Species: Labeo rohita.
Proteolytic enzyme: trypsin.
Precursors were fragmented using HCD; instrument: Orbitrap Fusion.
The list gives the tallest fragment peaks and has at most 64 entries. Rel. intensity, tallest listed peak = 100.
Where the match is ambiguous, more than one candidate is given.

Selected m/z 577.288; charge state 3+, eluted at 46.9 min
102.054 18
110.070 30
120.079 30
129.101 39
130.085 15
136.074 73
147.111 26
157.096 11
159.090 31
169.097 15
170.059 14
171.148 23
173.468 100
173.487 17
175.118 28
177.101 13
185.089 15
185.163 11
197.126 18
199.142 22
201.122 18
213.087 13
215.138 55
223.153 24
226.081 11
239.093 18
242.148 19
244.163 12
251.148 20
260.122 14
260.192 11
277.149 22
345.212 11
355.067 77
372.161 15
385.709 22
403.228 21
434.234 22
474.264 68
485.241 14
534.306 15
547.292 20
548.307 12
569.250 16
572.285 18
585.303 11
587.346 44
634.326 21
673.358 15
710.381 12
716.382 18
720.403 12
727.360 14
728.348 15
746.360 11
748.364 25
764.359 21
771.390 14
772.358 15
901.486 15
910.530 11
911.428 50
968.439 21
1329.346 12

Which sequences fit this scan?
YAHLSAEQNEIAIDR
Chance of being right: 0.99
Other candidates: none in contention

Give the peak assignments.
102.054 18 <imm E>
110.070 30 <imm H>
120.079 30 <?>
129.101 39 <?>
130.085 15 <?>
136.074 73 <imm Y>
147.111 26 <?>
157.096 11 <?>
159.090 31 <?>
169.097 15 <?>
170.059 14 <?>
171.148 23 <?>
173.468 100 <?>
173.487 17 <?>
175.118 28 <y1>
177.101 13 <?>
185.089 15 <?>
185.163 11 <?>
197.126 18 <?>
199.142 22 <?>
201.122 18 <?>
213.087 13 <?>
215.138 55 <?>
223.153 24 <?>
226.081 11 <?>
239.093 18 <?>
242.148 19 <?>
244.163 12 <?>
251.148 20 <?>
260.122 14 <?>
260.192 11 <?>
277.149 22 <?>
345.212 11 <?>
355.067 77 <?>
372.161 15 <b3>
385.709 22 <?>
403.228 21 <y3>
434.234 22 <?>
474.264 68 <y4>
485.241 14 <b4>
534.306 15 <?>
547.292 20 <?>
548.307 12 <?>
569.250 16 <?>
572.285 18 <b5>
585.303 11 <?>
587.346 44 <y5>
634.326 21 <?>
673.358 15 <?>
710.381 12 <?>
716.382 18 <y6>
720.403 12 <?>
727.360 14 <?>
728.348 15 <?>
746.360 11 <?>
748.364 25 <y13 2+>
764.359 21 <?>
771.390 14 <?>
772.358 15 <b7>
901.486 15 <?>
910.530 11 <?>
911.428 50 <?>
968.439 21 <?>
1329.346 12 <?>

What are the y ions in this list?
y1, y3, y4, y5, y6 and y13.

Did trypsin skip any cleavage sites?
There are none.

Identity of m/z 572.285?
Ion b5 is the peak at m/z 572.285: the first 5 residues (YAHLS), charge 1+.